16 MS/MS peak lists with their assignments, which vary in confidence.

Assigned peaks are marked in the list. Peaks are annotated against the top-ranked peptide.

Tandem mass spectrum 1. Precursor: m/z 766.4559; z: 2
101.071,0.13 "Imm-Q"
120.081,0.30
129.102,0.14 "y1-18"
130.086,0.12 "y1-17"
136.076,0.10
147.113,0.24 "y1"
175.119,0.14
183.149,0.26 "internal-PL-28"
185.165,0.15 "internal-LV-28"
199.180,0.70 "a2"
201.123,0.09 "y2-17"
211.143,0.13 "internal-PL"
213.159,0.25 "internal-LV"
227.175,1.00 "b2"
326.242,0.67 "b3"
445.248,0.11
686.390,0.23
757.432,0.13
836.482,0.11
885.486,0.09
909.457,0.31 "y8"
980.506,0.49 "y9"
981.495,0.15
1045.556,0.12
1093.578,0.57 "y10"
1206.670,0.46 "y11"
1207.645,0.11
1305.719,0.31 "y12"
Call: LLVILATEQPLTAK and a sodium ion in place of a proton (+21.982 Da), position not fixed by the fragments (0.40)

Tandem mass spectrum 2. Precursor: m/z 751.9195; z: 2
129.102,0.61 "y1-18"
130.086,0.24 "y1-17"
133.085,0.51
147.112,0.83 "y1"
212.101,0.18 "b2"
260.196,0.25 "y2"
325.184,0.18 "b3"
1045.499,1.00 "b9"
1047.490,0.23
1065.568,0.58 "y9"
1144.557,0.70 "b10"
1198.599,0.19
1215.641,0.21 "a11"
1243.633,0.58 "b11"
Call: NPILWNVADVVIK, carrying a sodium ion in place of a proton (+21.982 Da) at an undetermined site (0.90)

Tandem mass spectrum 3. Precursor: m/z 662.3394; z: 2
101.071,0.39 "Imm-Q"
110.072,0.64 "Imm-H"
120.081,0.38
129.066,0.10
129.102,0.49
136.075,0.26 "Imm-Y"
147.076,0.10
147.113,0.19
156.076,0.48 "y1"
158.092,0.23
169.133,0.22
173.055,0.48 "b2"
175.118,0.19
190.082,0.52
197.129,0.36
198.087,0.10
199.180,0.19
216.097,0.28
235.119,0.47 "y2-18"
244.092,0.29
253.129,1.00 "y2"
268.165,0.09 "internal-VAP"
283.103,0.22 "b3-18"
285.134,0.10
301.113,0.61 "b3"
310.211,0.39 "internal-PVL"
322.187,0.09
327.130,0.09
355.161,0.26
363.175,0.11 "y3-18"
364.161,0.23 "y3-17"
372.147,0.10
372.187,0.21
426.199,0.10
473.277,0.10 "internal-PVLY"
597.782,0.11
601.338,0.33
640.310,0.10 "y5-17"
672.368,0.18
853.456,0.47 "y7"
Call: GDQVAPVLYQPH (0.75)

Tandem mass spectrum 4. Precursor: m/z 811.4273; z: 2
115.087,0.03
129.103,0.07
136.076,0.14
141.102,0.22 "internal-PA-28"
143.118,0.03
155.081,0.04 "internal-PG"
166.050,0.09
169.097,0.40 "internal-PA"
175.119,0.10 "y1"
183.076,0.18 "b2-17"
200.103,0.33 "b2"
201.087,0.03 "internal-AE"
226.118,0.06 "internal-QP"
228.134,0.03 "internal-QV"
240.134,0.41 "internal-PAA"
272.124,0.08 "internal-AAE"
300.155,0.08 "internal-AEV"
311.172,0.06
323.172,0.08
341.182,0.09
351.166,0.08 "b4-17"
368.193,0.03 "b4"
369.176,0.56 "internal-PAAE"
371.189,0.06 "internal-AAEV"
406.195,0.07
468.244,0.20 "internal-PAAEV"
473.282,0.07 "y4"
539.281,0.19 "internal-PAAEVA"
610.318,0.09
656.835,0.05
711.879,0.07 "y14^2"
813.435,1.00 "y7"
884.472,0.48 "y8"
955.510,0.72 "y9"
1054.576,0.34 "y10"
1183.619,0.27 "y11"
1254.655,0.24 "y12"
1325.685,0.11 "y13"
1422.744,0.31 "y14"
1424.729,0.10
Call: AQPAAEVAAPGWAQVR (0.99)

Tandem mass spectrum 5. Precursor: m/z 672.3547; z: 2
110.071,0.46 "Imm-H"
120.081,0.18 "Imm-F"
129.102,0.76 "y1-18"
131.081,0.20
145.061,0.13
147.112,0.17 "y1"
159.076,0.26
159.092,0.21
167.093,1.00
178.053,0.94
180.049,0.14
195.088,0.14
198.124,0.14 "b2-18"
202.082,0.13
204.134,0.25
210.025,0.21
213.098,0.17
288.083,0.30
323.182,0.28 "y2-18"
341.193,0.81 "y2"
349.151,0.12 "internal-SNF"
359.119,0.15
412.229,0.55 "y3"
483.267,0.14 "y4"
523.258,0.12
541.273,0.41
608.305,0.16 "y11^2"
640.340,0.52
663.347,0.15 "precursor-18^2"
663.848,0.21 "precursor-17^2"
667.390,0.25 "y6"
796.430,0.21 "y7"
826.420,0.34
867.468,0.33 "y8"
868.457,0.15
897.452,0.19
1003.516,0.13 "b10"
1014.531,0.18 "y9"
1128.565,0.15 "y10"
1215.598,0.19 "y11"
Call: KSNFAEALAAH[+57.0215]K (0.70)

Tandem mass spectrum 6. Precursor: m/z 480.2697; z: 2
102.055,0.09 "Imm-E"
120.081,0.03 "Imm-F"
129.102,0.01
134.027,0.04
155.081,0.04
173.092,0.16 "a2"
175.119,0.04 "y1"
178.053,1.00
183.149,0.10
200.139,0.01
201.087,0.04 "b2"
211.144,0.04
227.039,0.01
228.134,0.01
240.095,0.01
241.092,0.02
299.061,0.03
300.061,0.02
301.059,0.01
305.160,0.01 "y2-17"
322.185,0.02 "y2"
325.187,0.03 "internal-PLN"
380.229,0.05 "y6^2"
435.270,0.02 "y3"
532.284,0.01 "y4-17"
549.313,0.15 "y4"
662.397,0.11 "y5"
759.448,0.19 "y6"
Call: AEPLNLFR (0.99)

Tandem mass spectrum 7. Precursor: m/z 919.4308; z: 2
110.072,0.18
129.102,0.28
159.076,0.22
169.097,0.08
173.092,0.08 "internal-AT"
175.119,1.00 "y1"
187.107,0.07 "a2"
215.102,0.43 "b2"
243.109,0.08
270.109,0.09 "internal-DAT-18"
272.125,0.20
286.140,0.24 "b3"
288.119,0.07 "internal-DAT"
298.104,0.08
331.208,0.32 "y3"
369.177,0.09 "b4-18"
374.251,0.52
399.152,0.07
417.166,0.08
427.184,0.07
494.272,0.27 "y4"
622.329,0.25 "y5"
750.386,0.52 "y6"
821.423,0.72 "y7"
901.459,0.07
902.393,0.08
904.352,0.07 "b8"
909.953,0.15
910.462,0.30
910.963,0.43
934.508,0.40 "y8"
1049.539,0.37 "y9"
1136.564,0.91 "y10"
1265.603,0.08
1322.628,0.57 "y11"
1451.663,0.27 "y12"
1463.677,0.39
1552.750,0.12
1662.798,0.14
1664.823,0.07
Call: VDATEE[+57.0215]SDLAQQYGVR (0.70)

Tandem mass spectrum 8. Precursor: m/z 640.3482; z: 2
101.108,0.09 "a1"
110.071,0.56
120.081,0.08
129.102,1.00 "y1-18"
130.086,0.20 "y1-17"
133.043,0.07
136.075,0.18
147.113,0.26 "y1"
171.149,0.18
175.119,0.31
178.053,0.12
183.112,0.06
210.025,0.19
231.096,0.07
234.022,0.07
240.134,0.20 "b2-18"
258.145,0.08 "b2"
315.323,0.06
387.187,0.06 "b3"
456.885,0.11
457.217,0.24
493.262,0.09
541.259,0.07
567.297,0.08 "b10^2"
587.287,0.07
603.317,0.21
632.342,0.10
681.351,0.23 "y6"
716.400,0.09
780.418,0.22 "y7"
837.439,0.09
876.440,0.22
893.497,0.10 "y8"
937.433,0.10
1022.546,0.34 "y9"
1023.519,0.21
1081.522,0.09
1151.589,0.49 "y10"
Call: KEELVAEQAIK and a sodium ion in place of a proton (+21.982 Da), position not fixed by the fragments (0.80); KEELVAEQALK plus a sodium ion in place of a proton (+21.982 Da), site not determined (0.10)
The I/L forms fit the peaks equally well.

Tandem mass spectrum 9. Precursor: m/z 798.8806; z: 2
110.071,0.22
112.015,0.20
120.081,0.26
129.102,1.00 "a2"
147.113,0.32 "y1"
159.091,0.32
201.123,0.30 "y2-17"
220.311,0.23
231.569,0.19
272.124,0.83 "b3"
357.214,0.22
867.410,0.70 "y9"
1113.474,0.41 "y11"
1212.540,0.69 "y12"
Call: GVDIVMDPLGGSDTAK + a sodium ion in place of a proton (+21.982 Da) (site open) (0.40)

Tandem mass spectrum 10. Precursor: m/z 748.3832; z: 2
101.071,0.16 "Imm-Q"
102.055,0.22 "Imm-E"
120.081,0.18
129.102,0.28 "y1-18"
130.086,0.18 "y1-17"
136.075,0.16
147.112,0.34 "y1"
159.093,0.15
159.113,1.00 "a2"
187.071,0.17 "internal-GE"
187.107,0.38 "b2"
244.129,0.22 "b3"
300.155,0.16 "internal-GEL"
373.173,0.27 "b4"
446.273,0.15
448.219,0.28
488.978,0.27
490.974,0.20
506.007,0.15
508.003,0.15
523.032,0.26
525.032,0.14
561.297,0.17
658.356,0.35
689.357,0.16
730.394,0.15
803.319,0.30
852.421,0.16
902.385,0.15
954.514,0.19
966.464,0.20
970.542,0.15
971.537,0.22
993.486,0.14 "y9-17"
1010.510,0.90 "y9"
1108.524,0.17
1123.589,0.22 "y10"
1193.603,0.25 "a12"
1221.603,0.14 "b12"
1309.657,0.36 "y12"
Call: SVGELPSTVESLQK with a sodium ion in place of a proton (+21.982 Da); the site is not settled (0.90)

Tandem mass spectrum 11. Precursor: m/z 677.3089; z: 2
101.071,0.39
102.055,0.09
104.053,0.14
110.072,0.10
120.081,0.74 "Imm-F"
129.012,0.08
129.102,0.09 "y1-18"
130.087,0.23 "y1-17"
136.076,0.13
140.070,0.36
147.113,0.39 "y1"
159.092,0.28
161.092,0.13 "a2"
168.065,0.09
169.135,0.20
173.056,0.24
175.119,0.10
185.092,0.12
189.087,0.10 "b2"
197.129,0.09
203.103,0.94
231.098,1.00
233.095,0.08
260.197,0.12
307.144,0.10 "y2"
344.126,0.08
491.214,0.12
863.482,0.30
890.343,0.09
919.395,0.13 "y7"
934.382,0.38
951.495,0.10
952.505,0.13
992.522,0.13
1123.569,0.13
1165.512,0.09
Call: TSFVNFTDIC[+57.0215]K with a sodium ion in place of a proton (+21.982 Da) (unlocalised) (0.75)

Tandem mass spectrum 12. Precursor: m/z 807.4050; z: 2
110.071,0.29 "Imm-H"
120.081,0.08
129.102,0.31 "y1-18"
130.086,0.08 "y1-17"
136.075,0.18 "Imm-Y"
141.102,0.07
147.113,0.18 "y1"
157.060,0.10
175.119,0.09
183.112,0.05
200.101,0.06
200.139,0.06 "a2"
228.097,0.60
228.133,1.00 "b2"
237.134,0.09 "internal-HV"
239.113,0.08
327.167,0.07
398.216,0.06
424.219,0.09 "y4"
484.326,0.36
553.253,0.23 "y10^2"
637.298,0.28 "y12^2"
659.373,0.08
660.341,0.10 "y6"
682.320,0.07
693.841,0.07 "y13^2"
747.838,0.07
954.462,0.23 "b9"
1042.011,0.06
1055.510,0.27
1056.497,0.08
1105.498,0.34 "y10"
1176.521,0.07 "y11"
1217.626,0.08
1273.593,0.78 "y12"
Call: INLPAPNPDHVGGYK with a sodium ion in place of a proton (+21.982 Da); the site is not settled (0.90)

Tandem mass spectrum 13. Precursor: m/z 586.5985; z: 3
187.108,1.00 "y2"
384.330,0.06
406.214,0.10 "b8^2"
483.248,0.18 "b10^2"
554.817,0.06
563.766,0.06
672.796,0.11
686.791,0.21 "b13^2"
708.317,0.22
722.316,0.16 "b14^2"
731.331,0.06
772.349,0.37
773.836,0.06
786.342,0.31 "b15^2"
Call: RGARPSGEPGC[+57.0215]SC[+57.0215]AQPA (0.90)

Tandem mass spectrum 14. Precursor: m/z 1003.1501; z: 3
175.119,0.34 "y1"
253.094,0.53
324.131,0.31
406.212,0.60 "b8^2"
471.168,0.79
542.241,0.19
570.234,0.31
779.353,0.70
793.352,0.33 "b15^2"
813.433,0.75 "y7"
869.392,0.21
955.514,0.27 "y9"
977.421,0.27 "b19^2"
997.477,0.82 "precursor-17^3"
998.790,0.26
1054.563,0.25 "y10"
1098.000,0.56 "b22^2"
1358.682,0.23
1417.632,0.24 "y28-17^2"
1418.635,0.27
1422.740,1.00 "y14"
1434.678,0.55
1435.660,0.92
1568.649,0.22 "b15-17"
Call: RGARPSGEPGC[+71.0371]SC[+57.0215]AQPAAEVAAPGWAQVR (0.35)

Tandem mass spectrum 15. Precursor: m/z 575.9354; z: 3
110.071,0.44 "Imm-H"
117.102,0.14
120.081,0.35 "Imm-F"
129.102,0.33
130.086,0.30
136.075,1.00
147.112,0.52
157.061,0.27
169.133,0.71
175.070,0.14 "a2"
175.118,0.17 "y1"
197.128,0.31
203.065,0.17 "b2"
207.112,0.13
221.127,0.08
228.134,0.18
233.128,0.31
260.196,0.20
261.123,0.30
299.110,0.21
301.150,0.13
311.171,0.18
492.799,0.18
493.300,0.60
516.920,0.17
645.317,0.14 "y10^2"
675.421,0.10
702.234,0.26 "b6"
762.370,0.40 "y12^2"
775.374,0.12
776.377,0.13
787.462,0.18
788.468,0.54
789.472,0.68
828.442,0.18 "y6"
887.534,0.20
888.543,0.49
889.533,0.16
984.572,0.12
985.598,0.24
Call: SDSFENPVLQQHFR with a sodium ion in place of a proton (+21.982 Da) (unlocalised) (0.40)

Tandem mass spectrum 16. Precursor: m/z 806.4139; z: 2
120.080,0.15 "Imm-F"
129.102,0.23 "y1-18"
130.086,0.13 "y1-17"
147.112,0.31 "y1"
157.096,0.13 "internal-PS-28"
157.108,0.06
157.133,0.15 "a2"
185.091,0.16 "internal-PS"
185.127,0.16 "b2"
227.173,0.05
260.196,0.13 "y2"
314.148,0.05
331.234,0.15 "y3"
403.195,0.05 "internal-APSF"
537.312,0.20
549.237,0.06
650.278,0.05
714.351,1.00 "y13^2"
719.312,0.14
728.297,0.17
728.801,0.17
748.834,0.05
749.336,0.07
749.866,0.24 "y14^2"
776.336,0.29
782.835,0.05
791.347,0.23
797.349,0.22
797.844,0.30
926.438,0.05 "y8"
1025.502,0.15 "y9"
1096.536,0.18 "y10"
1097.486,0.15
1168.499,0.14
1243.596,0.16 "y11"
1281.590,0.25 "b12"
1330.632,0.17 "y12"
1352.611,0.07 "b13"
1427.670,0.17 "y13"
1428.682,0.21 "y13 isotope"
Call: IAPSFAVESIEDALK, carrying a sodium ion in place of a proton (+21.982 Da) at an undetermined site (0.90)

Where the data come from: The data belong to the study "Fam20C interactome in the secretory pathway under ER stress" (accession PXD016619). Sample: Homo sapiens. Recorded for this sample: strain: HepG2; material: cells; genotype: FLAG-tagged Fam20C overexpression; extract: anti-FLAG immunoprecipitation, in-gel digest. The protease here was trypsin. Recorded with HCD fragmentation (instrument: Q Exactive).